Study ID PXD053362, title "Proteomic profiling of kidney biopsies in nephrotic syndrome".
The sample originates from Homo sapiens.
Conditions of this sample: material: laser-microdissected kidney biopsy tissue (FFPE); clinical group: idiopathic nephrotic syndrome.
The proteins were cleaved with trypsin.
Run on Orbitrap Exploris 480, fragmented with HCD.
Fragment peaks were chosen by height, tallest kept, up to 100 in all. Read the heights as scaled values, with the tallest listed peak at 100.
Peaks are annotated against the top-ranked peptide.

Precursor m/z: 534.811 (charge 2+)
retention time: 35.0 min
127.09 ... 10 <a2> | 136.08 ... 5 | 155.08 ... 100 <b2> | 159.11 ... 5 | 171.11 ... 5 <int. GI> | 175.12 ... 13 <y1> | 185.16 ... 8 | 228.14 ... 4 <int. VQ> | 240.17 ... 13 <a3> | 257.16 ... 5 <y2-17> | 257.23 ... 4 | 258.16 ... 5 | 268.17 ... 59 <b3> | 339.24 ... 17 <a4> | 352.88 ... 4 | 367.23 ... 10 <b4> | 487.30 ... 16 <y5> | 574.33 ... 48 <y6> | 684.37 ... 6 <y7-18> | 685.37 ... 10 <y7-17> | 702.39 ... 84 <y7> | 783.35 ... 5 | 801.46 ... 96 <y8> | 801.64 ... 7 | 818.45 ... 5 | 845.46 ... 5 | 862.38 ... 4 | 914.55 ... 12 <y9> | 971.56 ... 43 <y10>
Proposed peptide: PGIVQSGGVVR
Confidence: almost certain
Lower-ranked matches: n/a
Mods: none
Molecular formula: C46H81N15O14
Calculated monoisotopic mass: 1067.6087 Da
Backbone bonds with an ion: 7 of 10
Species: Homo sapiens
Measured neutral mass: 1067.607 Da